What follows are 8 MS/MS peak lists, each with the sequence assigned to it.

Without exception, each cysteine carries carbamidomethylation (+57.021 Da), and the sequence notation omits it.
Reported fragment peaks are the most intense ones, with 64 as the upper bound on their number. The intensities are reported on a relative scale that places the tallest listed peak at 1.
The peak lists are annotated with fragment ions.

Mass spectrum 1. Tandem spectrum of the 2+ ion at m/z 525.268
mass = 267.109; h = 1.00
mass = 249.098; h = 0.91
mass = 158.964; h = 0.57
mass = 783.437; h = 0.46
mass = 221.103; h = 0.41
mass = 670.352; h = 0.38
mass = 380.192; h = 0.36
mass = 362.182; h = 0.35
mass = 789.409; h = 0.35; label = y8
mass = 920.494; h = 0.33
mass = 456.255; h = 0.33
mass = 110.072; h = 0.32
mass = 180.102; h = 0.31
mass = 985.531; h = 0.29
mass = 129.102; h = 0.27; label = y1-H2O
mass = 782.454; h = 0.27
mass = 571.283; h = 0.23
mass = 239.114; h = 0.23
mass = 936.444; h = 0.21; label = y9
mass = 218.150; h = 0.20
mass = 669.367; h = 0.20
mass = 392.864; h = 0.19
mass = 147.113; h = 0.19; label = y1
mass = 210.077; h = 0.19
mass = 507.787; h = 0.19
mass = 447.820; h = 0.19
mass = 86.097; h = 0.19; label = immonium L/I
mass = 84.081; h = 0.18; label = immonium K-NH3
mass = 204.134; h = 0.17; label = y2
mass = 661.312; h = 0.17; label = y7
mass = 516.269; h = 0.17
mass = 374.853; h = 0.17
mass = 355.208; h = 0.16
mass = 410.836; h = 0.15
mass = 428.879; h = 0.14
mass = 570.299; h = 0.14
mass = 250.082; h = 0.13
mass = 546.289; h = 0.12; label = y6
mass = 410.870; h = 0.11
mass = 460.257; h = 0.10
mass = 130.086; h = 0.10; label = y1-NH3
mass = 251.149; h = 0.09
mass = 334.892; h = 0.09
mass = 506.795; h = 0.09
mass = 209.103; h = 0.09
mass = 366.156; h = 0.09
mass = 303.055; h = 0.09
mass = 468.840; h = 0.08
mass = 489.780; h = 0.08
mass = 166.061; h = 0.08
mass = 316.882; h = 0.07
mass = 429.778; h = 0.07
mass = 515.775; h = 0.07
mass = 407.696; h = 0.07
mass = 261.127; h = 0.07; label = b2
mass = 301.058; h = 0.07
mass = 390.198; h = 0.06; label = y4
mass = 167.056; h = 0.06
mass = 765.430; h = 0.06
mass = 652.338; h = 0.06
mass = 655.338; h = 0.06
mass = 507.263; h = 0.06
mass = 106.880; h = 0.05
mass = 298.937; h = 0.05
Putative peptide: LM[Oxidation]KDGVGEGK 0.90

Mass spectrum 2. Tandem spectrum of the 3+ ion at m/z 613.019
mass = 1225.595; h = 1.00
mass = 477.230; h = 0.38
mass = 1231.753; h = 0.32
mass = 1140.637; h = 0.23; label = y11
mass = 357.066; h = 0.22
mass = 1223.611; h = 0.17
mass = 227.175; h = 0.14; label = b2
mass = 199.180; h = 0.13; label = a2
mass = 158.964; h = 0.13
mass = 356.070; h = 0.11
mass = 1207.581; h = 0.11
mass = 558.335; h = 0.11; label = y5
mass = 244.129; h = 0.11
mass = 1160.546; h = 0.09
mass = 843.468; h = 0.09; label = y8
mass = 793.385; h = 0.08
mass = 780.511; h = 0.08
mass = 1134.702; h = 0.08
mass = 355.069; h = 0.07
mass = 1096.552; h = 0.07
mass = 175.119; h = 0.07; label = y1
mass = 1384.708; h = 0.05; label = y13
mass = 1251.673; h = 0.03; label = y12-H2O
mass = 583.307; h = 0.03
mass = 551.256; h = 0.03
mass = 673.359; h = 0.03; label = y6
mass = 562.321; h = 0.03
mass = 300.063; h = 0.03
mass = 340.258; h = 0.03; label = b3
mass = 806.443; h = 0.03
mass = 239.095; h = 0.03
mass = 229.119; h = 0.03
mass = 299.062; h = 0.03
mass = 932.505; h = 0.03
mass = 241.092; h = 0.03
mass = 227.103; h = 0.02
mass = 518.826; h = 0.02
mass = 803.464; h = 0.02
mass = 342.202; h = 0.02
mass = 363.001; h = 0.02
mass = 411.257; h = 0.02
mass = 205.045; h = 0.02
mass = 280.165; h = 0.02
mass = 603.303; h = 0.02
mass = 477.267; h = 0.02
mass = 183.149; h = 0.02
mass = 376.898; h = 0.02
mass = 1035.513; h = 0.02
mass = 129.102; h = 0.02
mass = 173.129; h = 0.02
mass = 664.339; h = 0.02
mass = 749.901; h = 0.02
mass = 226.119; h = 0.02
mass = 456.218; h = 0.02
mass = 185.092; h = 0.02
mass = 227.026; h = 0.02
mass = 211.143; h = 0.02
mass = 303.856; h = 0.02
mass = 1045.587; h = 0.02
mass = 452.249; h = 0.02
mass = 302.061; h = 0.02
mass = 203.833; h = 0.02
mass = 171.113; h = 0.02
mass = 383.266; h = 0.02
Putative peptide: ILLLDEPSIGLDPASKR 0.99

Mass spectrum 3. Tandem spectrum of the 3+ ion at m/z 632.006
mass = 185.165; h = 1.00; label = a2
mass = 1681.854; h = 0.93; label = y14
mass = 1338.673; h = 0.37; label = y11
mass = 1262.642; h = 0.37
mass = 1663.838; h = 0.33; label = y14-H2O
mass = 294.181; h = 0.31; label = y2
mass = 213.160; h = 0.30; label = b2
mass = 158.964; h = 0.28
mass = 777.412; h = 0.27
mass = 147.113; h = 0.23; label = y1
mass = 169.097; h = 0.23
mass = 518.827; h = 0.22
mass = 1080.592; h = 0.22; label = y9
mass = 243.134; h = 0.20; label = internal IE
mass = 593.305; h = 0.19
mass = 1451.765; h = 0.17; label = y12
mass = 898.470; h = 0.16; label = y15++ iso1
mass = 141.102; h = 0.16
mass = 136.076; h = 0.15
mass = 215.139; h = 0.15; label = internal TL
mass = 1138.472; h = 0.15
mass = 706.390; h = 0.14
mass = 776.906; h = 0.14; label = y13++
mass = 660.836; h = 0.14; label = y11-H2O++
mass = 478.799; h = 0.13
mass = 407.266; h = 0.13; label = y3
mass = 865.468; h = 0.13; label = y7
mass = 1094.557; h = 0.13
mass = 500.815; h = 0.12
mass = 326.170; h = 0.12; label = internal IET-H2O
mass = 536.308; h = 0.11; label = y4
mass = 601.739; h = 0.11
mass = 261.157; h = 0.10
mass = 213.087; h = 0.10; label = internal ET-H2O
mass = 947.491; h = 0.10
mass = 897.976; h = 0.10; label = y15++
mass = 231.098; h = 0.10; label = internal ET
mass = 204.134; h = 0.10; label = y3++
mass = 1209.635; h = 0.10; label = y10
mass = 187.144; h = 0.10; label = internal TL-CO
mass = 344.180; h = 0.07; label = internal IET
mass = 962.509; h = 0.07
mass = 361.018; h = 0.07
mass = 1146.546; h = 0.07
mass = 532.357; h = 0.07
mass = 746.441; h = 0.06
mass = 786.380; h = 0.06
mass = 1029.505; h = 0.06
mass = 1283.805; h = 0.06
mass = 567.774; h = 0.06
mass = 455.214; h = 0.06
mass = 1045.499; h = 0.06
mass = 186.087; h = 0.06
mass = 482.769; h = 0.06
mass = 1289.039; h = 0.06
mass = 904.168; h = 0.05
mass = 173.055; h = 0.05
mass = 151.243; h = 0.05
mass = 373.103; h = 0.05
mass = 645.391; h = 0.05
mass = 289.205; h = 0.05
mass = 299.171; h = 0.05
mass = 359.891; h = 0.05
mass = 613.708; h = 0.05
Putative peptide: VIETLEESKDTIEIFK 0.99

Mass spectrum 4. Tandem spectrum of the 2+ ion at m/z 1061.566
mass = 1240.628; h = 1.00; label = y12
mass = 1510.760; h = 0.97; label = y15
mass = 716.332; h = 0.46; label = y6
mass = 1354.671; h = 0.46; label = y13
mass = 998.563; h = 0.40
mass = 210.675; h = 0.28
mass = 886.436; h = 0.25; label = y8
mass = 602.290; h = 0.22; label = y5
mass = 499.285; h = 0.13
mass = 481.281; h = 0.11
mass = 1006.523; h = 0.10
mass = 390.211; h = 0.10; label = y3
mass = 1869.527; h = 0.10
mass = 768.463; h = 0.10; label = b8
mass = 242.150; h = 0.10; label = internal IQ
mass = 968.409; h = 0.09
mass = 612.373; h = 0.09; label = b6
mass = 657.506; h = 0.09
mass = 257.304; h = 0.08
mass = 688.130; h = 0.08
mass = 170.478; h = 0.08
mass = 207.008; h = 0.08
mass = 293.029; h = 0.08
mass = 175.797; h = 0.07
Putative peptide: IASIQVGVNPSGIAVNPDTNR 0.90

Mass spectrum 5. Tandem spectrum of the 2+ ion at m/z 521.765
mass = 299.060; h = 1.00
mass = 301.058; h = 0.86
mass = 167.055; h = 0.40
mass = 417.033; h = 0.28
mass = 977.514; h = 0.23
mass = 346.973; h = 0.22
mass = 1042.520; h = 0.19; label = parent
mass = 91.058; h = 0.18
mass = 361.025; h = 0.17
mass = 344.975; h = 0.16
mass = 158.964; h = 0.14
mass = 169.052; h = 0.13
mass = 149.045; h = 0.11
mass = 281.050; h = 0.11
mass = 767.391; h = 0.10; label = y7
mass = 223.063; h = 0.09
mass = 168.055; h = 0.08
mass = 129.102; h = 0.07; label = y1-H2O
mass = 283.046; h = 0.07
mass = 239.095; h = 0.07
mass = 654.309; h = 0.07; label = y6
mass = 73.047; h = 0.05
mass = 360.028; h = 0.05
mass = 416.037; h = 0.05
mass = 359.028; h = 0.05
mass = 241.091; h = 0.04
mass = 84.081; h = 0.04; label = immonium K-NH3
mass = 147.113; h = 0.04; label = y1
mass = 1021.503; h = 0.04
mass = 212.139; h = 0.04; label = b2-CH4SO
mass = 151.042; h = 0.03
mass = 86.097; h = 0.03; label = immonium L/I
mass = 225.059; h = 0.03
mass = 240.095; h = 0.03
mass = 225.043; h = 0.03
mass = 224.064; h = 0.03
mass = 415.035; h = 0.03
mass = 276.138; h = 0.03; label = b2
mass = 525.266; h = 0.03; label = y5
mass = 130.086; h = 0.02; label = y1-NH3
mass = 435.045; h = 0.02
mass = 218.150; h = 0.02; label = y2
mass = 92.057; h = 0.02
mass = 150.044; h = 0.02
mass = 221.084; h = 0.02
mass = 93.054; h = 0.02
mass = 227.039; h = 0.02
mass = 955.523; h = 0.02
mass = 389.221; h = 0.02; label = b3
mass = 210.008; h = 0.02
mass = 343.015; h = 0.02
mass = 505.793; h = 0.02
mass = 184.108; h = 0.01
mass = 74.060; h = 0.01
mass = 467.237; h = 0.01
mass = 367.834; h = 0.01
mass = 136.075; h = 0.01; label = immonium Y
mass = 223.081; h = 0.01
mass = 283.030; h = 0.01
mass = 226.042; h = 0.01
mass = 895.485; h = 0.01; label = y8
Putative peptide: M[Oxidation]KIEGSYAK 0.90

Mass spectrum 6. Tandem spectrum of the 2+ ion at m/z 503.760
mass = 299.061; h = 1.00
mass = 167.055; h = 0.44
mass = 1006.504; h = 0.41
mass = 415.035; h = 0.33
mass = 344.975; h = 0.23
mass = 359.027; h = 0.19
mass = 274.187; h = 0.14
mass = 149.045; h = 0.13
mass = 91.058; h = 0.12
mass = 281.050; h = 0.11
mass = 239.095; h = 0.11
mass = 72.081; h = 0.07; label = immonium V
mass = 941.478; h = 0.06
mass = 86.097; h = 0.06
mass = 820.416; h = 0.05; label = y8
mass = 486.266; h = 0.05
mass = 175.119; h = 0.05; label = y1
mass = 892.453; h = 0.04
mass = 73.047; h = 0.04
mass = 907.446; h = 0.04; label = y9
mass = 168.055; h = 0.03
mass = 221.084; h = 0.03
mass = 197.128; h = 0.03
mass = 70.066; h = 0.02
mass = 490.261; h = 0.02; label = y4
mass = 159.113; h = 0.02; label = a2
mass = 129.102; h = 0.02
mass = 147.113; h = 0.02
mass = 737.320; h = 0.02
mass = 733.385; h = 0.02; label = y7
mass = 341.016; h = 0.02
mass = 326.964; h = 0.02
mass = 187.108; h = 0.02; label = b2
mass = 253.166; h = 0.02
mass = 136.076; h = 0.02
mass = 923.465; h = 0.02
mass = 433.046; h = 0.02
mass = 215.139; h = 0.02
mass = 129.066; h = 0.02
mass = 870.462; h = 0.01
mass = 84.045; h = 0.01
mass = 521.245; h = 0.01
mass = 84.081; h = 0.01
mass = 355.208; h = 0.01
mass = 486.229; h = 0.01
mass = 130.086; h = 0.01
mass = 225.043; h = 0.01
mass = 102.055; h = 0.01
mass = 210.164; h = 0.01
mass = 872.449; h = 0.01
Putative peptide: VSSGSVTVDR 0.90

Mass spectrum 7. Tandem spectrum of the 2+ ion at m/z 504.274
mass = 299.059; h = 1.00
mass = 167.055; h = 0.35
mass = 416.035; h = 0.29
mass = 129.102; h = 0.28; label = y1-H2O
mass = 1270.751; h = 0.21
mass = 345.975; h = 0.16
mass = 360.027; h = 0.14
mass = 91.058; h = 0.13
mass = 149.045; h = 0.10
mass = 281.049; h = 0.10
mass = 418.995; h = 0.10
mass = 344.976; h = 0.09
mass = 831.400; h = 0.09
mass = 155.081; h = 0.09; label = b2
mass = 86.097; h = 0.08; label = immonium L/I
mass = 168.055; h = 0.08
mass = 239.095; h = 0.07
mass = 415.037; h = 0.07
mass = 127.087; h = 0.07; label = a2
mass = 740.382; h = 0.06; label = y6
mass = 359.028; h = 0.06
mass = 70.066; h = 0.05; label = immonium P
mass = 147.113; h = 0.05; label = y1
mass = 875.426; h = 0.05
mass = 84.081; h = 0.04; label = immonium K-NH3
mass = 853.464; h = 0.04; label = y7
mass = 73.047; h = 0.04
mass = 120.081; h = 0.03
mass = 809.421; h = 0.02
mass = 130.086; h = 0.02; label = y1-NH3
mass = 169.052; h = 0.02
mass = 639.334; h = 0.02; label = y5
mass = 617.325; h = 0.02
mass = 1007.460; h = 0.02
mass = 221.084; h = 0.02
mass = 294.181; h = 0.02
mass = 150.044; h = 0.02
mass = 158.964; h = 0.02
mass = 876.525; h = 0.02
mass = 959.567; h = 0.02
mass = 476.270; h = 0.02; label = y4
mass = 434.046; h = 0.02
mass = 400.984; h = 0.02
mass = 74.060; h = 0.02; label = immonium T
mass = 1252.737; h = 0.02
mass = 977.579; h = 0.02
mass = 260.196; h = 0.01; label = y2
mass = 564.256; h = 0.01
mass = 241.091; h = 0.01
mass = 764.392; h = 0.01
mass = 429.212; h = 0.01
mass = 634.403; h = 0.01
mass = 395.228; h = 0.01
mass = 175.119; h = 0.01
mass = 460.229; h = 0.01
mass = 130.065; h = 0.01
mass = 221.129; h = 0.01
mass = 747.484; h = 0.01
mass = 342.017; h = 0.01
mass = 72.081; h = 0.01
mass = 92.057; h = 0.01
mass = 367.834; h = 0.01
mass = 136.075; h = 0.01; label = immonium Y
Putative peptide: GPLTYSELK 0.90

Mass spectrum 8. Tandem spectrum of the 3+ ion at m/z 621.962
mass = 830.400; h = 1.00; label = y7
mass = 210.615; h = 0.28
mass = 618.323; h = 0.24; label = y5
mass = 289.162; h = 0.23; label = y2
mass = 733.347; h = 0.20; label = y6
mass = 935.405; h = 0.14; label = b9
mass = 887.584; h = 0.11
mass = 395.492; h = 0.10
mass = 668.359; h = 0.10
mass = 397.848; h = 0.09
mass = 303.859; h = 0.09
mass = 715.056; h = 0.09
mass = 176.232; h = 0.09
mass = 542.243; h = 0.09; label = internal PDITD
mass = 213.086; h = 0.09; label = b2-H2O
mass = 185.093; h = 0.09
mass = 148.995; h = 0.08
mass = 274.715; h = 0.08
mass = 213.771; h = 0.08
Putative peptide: ETGDNTGIFVPDITDNR 0.90

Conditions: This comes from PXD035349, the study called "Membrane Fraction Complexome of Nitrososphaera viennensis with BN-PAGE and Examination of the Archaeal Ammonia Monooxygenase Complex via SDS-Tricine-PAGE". Taxon: Nitrososphaera viennensis EN76. Digestion enzyme: trypsin. What were the spectra measured on? Q Exactive HF. The software merged each recognised isotope cluster into one peak at charge 1.